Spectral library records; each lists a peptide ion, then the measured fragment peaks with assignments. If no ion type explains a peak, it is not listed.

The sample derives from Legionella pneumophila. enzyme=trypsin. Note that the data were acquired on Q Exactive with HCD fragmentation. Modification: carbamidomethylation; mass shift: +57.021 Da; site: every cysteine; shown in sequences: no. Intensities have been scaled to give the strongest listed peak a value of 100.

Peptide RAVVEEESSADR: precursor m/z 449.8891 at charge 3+
[
MZ=102.056 | y=94 | ann=imm. E
MZ=112.088 | y=4 | ann=imm. R-NH3
MZ=143.118 | y=27 | ann=int(AV-CO)
MZ=147.077 | y=5 | ann=int(SS-CO)
MZ=158.093 | y=6 | ann=y1-NH3
MZ=171.113 | y=11 | ann=int(AV)
MZ=175.072 | y=6 | ann=int(SS)
MZ=175.119 | y=50 | ann=y1
MZ=201.124 | y=6 | ann=int(VE-CO)
MZ=229.119 | y=7 | ann=int(VE)
MZ=231.098 | y=5 | ann=int(EE-CO)
MZ=241.082 | y=25 | ann=int(EE-H2O)
MZ=259.093 | y=12 | ann=int(EE)
MZ=273.120 | y=8 | ann=y2-NH3
MZ=290.146 | y=17 | ann=y2
MZ=299.219 | y=10 | ann=a3
MZ=327.214 | y=40 | ann=b3
MZ=361.183 | y=34 | ann=y3
MZ=398.288 | y=28 | ann=a4
MZ=426.283 | y=73 | ann=b4
MZ=448.216 | y=50 | ann=y4
MZ=517.238 | y=6 | ann=y5-H2O
MZ=527.331 | y=18 | ann=a5
MZ=535.248 | y=100 | ann=y5
MZ=555.326 | y=81 | ann=b5
MZ=646.280 | y=15 | ann=y6-H2O
MZ=656.374 | y=15 | ann=a6
MZ=664.291 | y=34 | ann=y6
MZ=666.358 | y=4 | ann=b6-H2O
MZ=684.369 | y=61 | ann=b6
MZ=775.323 | y=8 | ann=y7-H2O
MZ=785.417 | y=7 | ann=a7
MZ=793.334 | y=12 | ann=y7
MZ=813.412 | y=18 | ann=b7
]
Estimated confidence: secure, 99%

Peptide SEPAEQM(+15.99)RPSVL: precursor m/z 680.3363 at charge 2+
[
MZ=101.072 | y=4 | ann=imm. Q
MZ=132.102 | y=3 | ann=y1
MZ=141.103 | y=14 | ann=int(PA-CO)
MZ=169.097 | y=22 | ann=int(PA)
MZ=189.087 | y=19 | ann=a2
MZ=213.160 | y=5 | ann=y2-H2O
MZ=217.082 | y=15 | ann=b2
MZ=231.171 | y=3 | ann=y2
MZ=298.140 | y=11 | ann=int(EPA)
MZ=415.256 | y=6 | ann=y4
MZ=426.199 | y=4 | ann=int(PAEQ)
MZ=529.260 | y=10 | ann=int(QM(+15.99)RP)
MZ=540.297 | y=20 | ann=y10-CH4SO²⁺
MZ=563.292 | y=6 | ann=y10-H2O²⁺
MZ=571.357 | y=5 | ann=y5
MZ=572.296 | y=100 | ann=y10²⁺
MZ=718.394 | y=6 | ann=y6
MZ=729.336 | y=3 | ann=int(PAEQM(+15.99)R)
MZ=782.454 | y=4 | ann=y7-CH4SO
MZ=846.452 | y=10 | ann=y7
MZ=911.497 | y=6 | ann=y8-CH4SO
MZ=975.495 | y=16 | ann=y8
MZ=982.534 | y=5 | ann=y9-CH4SO
MZ=1046.532 | y=12 | ann=y9
MZ=1079.586 | y=9 | ann=y10-CH4SO
MZ=1143.585 | y=20 | ann=y10
]
Estimated confidence: secure, 99%

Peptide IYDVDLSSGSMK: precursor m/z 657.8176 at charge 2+
[
MZ=129.102 | y=13 | ann=y1-H2O
MZ=130.086 | y=3 | ann=y1-NH3
MZ=136.076 | y=82 | ann=imm. Y
MZ=147.113 | y=8 | ann=y1
MZ=183.113 | y=4 | ann=int(LS-H2O)
MZ=187.108 | y=8 | ann=int(DV-CO)
MZ=201.123 | y=6 | ann=int(LS)
MZ=215.103 | y=7 | ann=int(DV)
MZ=229.118 | y=6 | ann=int(DL)
MZ=249.160 | y=100 | ann=a2
MZ=251.103 | y=3 | ann=int(YD-CO)
MZ=277.155 | y=26 | ann=b2
MZ=278.153 | y=3 | ann=y2
MZ=279.097 | y=11 | ann=int(YD)
MZ=330.129 | y=5 | ann=int(DVD)
MZ=365.185 | y=5 | ann=y3
MZ=392.181 | y=47 | ann=b3
MZ=415.218 | y=3 | ann=int(VDLS)
MZ=422.207 | y=11 | ann=y4
MZ=443.213 | y=4 | ann=int(DVDL)
MZ=493.193 | y=5 | ann=int(YDVD)
MZ=509.239 | y=16 | ann=y5
MZ=596.271 | y=32 | ann=y6
MZ=709.355 | y=29 | ann=y7
MZ=806.371 | y=3 | ann=y8-H2O
MZ=824.382 | y=56 | ann=y8
MZ=923.450 | y=30 | ann=y9
MZ=1020.466 | y=7 | ann=y10-H2O
MZ=1038.477 | y=98 | ann=y10
MZ=1183.528 | y=3 | ann=y11-H2O
MZ=1201.537 | y=26 | ann=y11
]
Estimated confidence: secure, 99%

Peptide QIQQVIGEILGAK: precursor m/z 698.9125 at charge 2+
[
MZ=101.071 | y=30 | ann=a1
MZ=129.066 | y=13 | ann=int(GA)
MZ=129.102 | y=8 | ann=y1-H2O
MZ=130.086 | y=7 | ann=y1-NH3
MZ=147.113 | y=14 | ann=y1
MZ=200.139 | y=6 | ann=y2-H2O
MZ=201.123 | y=6 | ann=y2-NH3
MZ=214.155 | y=76 | ann=a2
MZ=218.150 | y=9 | ann=y2
MZ=224.139 | y=25 | ann=b2-H2O
MZ=225.123 | y=20 | ann=b2-NH3
MZ=228.134 | y=7 | ann=int(QV)
MZ=242.150 | y=35 | ann=b2
MZ=257.124 | y=22 | ann=int(QQ)
MZ=275.171 | y=34 | ann=y3
MZ=300.155 | y=10 | ann=int(IGE)
MZ=352.198 | y=20 | ann=b3-H2O
MZ=353.182 | y=49 | ann=b3-NH3
MZ=356.192 | y=8 | ann=int(QQV)
MZ=370.208 | y=26 | ann=b3
MZ=388.255 | y=33 | ann=y4
MZ=413.239 | y=7 | ann=int(IGEI)
MZ=480.257 | y=10 | ann=b4-H2O
MZ=481.240 | y=36 | ann=b4-NH3
MZ=498.268 | y=5 | ann=b4
MZ=501.339 | y=21 | ann=y5
MZ=569.335 | y=15 | ann=y11-H2O²⁺
MZ=579.325 | y=11 | ann=b5-H2O
MZ=580.308 | y=23 | ann=b5-NH3
MZ=597.336 | y=6 | ann=b5
MZ=630.382 | y=8 | ann=y6
MZ=687.404 | y=86 | ann=y7
MZ=689.906 | y=41 | ann=precursor-H2O²⁺
MZ=692.409 | y=7 | ann=b6-H2O
MZ=800.487 | y=100 | ann=y8
MZ=878.473 | y=11 | ann=b8-H2O
MZ=899.556 | y=47 | ann=y9
MZ=991.557 | y=8 | ann=b9-H2O
MZ=1010.587 | y=15 | ann=y10-NH3
MZ=1027.614 | y=31 | ann=y10
MZ=1138.646 | y=20 | ann=y11-NH3
MZ=1155.673 | y=34 | ann=y11
]
Estimated confidence: secure, 99%

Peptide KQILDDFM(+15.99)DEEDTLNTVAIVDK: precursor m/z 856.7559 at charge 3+
[
MZ=102.056 | y=21 | ann=imm. E
MZ=120.081 | y=64 | ann=imm. F
MZ=129.103 | y=49 | ann=y1-H2O
MZ=130.087 | y=13 | ann=y1-NH3
MZ=147.113 | y=31 | ann=y1
MZ=185.165 | y=16 | ann=int(IV-CO)
MZ=187.144 | y=19 | ann=int(TL-CO)
MZ=201.124 | y=26 | ann=int(TV)
MZ=213.160 | y=17 | ann=int(IV)
MZ=215.139 | y=13 | ann=int(TL)
MZ=216.098 | y=20 | ann=int(NT)
MZ=217.082 | y=22 | ann=int(DT)
MZ=229.119 | y=25 | ann=int(LD)
MZ=242.150 | y=18 | ann=int(QI)
MZ=245.077 | y=25 | ann=int(DE)
MZ=262.140 | y=70 | ann=y2
MZ=263.070 | y=14 | ann=int(M(+15.99)D)
MZ=361.209 | y=78 | ann=y3
MZ=370.245 | y=36 | ann=b3
MZ=386.204 | y=20 | ann=int(NTVA)
MZ=474.293 | y=39 | ann=y4
MZ=483.330 | y=41 | ann=b4
MZ=545.330 | y=67 | ann=y5
MZ=598.358 | y=29 | ann=b5
MZ=644.399 | y=32 | ann=y6
MZ=713.384 | y=28 | ann=b6
MZ=745.447 | y=41 | ann=y7
MZ=798.842 | y=14 | ann=b13²⁺
MZ=841.479 | y=16 | ann=y8-H2O
MZ=842.465 | y=14 | ann=y8-NH3
MZ=859.490 | y=100 | ann=y8
MZ=860.452 | y=31 | ann=b7
MZ=972.574 | y=34 | ann=y9
MZ=1007.489 | y=20 | ann=b8
MZ=1073.621 | y=23 | ann=y10
MZ=1122.516 | y=20 | ann=b9
MZ=1188.649 | y=27 | ann=y11
MZ=1251.559 | y=14 | ann=b10
]
Estimated confidence: secure, 99%